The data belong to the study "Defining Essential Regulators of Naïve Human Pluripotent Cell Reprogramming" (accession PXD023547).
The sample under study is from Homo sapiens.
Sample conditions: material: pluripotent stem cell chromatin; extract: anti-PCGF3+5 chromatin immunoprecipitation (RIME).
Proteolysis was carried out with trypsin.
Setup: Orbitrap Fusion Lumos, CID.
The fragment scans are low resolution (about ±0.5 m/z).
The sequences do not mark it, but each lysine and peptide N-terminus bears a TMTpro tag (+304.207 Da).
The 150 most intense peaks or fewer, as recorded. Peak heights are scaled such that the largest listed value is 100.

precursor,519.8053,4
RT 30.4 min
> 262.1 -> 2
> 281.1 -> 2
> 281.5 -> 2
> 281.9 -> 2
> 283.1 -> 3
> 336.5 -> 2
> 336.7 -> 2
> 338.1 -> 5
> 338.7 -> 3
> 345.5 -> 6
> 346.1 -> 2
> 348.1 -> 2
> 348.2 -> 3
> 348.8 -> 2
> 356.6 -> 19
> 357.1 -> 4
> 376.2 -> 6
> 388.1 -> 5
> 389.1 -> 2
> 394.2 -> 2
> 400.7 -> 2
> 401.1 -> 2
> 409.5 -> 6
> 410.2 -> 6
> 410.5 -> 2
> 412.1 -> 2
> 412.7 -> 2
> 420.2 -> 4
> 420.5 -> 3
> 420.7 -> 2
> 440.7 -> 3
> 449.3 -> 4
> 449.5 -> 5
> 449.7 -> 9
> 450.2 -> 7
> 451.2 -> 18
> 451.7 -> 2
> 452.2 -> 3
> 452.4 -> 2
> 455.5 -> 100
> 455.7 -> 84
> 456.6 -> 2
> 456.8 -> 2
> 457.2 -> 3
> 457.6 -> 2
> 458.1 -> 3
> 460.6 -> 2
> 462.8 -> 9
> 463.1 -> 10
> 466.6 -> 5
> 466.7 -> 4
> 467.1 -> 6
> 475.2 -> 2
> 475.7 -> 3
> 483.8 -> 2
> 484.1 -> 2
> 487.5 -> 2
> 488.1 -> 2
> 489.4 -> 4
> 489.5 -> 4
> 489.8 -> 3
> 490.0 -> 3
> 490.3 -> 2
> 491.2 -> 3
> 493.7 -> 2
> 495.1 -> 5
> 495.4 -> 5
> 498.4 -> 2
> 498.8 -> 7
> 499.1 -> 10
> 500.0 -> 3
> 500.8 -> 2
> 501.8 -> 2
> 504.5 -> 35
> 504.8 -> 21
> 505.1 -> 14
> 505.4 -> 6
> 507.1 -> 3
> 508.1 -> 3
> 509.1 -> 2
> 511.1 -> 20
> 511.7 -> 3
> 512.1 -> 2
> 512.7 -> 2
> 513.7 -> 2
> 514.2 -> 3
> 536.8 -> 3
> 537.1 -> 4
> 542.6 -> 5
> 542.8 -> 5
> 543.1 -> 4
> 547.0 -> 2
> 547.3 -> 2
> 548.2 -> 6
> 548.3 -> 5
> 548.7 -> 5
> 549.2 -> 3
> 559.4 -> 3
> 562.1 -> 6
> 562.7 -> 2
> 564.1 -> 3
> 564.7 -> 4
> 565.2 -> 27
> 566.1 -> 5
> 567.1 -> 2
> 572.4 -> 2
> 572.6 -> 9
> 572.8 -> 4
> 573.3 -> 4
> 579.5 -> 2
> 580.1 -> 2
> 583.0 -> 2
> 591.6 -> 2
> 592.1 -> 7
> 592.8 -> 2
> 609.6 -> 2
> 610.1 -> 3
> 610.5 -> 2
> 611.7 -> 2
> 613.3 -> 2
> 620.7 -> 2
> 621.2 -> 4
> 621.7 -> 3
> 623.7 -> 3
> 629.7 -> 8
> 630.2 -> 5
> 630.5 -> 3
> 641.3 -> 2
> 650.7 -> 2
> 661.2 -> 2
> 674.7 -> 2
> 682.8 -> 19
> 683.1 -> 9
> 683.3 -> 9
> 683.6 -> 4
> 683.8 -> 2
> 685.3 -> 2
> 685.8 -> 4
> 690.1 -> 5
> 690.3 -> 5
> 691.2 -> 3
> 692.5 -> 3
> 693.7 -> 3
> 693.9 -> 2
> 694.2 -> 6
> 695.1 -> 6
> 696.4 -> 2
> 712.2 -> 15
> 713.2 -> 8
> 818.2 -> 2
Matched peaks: y1 +K = 451.2, y2 +N = 565.2, y3 +F = 712.2, y3++ = 356.6, y5++ +NK = 629.7, b1 +A = 376.2, b4 +DAQ = 690.3, b7++ +QNK = 682.8, a2 or y6+++ = 463.1, y2 isotope = 566.1, y3 isotope = 713.2
Sequences that fit:
* ADAQQNKFNK (99%)
Theoretical neutral mass: 2075.1945 Da
Mass error: -1.2 ppm
Species: Staphylococcus aureus